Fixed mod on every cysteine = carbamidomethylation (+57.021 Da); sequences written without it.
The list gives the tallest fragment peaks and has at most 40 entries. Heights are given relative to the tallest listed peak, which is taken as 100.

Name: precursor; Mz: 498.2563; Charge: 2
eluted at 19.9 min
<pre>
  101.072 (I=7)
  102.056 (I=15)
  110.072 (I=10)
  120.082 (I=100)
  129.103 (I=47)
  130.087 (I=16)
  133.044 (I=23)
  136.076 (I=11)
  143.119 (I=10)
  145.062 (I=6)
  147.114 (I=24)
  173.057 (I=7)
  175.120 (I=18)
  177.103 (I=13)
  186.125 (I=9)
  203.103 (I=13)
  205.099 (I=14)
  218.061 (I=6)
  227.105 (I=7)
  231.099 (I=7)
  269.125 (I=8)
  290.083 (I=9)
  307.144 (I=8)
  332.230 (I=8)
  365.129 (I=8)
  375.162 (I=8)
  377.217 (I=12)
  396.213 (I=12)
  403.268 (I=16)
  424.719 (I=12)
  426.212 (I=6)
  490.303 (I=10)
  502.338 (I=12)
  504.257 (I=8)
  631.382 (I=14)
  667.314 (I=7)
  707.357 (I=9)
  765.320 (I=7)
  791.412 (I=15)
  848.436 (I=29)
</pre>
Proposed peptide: FGCQ[Deamidated]VAGKK
Confidence: 99%
Modifications: deamidation on Q4; Chemical formula: C43H70N12O13S; Theoretical neutral mass: 994.4906 Da; Source protein: Ketohexokinase (KHK, P50053); Species: Homo sapiens
Annotation: {"120.08": "imm. F", "129.10": "y1-18", "130.09": "y1-17", "133.04": "imm. C(cam)", "147.11": "y1", "177.10": "a2", "186.13": "GK internal", "205.10": "b2", "218.06": "GC internal", "290.08": "CQ[Deamidated] internal", "332.23": "y3", "365.13": "b3", "396.21": "y7^2+", "403.27": "y4", "424.72": "y8^2+", "502.34": "y5", "631.38": "y6", "791.41": "y7", "848.44": "y8"}

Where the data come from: Species of origin: Homo sapiens. Sample details: method: Q Exactive, LC-MS/MS. Proteins were subjected to digestion with trypsin. The method of fragmentation was HCD.